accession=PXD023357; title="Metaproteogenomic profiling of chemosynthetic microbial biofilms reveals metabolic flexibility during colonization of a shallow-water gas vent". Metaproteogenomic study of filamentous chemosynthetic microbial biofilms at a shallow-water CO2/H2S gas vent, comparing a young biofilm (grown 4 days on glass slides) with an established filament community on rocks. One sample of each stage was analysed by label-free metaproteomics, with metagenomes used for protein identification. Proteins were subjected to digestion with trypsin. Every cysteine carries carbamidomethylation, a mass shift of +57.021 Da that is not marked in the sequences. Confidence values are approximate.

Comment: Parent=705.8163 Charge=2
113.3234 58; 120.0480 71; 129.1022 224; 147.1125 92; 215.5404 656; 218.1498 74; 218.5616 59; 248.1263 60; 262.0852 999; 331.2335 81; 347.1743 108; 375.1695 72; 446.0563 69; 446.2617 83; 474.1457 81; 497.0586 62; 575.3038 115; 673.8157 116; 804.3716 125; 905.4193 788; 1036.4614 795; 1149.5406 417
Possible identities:
1. GGM(ox)IMTNDEDIAK [very strong]
PTMs: oxidation on M3; Chemical formula: C56H95N15O23S2; Precursor mass error: +1.0 ppm; Matched intensity: 80%; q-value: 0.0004; Neutral mass: 1409.618 Da; Order not fixed by the main ion series: G1-M3, N7-D8
Fragment annotation: 147.11 y1 | 218.15 y2 | 331.23 y3 | 446.26 y4 | 575.30 y5 | 804.37 y7 | 905.42 y8 | 1036.46 y9 | 1149.54 y10 | 262.09 b3 | 375.17 b4 | 129.10 y1-H2O | 347.17 a4 | 673.82 prec-CH4SO^2 | 474.15 int(NDED)